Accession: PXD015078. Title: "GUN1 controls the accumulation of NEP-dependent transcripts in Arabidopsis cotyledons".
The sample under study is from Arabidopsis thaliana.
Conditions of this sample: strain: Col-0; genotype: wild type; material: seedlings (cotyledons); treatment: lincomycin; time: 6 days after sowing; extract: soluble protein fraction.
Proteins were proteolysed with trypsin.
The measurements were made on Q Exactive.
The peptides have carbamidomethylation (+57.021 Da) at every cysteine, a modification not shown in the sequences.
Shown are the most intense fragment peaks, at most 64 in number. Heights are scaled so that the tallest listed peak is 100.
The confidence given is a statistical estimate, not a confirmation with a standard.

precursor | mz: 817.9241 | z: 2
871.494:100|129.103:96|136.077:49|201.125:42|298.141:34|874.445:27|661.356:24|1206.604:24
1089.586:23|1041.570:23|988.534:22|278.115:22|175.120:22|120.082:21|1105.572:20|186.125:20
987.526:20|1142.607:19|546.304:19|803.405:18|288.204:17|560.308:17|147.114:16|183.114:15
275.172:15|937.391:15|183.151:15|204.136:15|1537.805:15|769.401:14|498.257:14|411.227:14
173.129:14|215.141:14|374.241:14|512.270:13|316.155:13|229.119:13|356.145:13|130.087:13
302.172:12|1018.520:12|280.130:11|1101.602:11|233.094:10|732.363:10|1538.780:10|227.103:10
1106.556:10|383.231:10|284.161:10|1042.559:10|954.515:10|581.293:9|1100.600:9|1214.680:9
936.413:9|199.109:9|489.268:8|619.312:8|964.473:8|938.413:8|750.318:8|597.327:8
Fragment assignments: y1-H2O (129.103), y1-NH3 (130.087), y1 (147.114), y2-H2O (186.125), a2 (201.125), y2 (204.136), b2 (229.119), y3 (275.172), int(SLT-H2O) (284.161), b3-H2O (298.141), int(SLT) (302.172), b3 (316.155), y4 (374.241), int(PLTA) (383.231), b4-H2O (411.227), y5 (489.268), int(PLTAD) (498.257), b5-H2O (512.270), y6 (560.308), int(PLTADV) (597.327), y7 (661.356), y9 (871.494), y10 (1018.520), y11-CH4SO (1041.570), y11 (1105.572), y12-CH4SO (1142.607), y12 (1206.604)
Matches:
1) EVSLTSM[Oxidation]PLTADVAGK, firm
Modified residues: oxidation on M7
Molecular formula: C69H119N17O26S
Calculated monoisotopic mass: 1633.8233 Da
Mass error: +6.3 ppm
Bonds covered: 13 of 15
Measured neutral mass: 1633.834 Da
Residues the ladder does not order: E1-V2, P8-L9